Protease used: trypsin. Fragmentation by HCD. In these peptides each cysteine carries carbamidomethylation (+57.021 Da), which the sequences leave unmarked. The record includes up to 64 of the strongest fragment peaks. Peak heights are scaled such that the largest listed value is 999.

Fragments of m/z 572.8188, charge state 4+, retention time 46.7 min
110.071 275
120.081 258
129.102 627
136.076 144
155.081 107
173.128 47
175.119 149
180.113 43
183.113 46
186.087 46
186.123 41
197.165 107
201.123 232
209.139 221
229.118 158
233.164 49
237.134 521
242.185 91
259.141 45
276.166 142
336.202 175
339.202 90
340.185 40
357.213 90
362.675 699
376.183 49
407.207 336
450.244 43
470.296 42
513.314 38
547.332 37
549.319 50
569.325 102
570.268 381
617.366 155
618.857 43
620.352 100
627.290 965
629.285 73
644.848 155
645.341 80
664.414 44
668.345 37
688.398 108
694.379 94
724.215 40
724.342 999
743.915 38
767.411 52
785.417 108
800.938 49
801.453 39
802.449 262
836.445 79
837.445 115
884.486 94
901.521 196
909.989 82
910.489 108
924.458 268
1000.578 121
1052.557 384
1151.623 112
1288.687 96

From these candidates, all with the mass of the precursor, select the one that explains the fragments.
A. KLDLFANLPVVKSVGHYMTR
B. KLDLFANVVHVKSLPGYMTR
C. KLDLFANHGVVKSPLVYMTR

B, namely KLDLFANVVHVKSLPGYMTR. The counts of b and y ions that match are 14 for A, 27 for B and 14 for C.

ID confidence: confident
Labelled peaks: immonium H = 110.071, immonium F = 120.081, immonium Y = 136.076, int PG = 155.081, int SL-CO = 173.128, y1 = 175.119, int SL-H2O = 183.113, int AN = 186.087, int SL = 201.123, int VH-CO = 209.139, int LD = 229.118, int VH = 237.134, b2 = 242.185, y2-NH3 = 259.141, y2 = 276.166, int VVH = 336.202, b3-H2O = 339.202, b3-NH3 = 340.185, b3 = 357.213, y6++ = 362.675, y3 = 407.207, int NVVH = 450.244, b4 = 470.296, b10++ = 569.325, y4 = 570.268, b5 = 617.366, b11++ = 618.857, y5 = 627.290, y11++ = 644.848, b6 = 688.398, y12++ = 694.379, y6 = 724.342, y13++ = 743.915, b7-NH3 = 785.417, y14++ = 800.938, b7 = 802.449, y15++ = 836.445, b8-NH3 = 884.486, b8 = 901.521, y16++ = 909.989, y16++ M+1 = 910.489, y8 = 924.458, b9 = 1000.578, y9 = 1052.557, y10 = 1151.623, y11 = 1288.687